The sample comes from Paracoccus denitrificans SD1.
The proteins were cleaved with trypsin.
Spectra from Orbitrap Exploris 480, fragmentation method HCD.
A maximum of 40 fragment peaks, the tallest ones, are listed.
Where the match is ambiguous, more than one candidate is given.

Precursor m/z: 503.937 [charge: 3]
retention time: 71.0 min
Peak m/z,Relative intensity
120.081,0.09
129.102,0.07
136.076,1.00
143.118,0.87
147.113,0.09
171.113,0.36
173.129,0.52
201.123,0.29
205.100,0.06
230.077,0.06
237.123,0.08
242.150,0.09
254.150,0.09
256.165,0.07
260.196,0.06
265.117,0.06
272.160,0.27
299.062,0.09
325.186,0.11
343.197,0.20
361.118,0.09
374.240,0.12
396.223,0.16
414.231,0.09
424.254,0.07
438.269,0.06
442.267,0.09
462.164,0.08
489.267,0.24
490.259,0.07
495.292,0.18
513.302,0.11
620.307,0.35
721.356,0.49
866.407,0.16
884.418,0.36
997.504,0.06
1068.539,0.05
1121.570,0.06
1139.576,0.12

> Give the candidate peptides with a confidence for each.
AVTVAAIYTMDNIK
Estimated confidence: near certain, 99%
Competing matches: none in contention

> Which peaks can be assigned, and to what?
y1-18 = 129.102, Y immonium = 136.076, a2 = 143.118, y1 = 147.113, b2 = 171.113, int(VT-28) = 173.129, int(VT) = 201.123, int(DN) = 230.077, int(YT-28) = 237.123, int(VAA) = 242.150, b3-18 = 254.150, int(AAI) = 256.165, y2 = 260.196, int(YT) = 265.117, b3 = 272.160, int(TVAA) = 343.197, int(MDN) = 361.118, y3 = 374.240, b5-18 = 424.254, b5 = 442.267, int(TMDN) = 462.164, y4 = 489.267, b6-18 = 495.292, b6 = 513.302, y5 = 620.307, y6 = 721.356, y7-18 = 866.407, y7 = 884.418, y8 = 997.504, y9 = 1068.539, y10-18 = 1121.570, y10 = 1139.576

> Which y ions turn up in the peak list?
y1, y2, y3, y4, y5, y6, y7, y8, y9 and y10.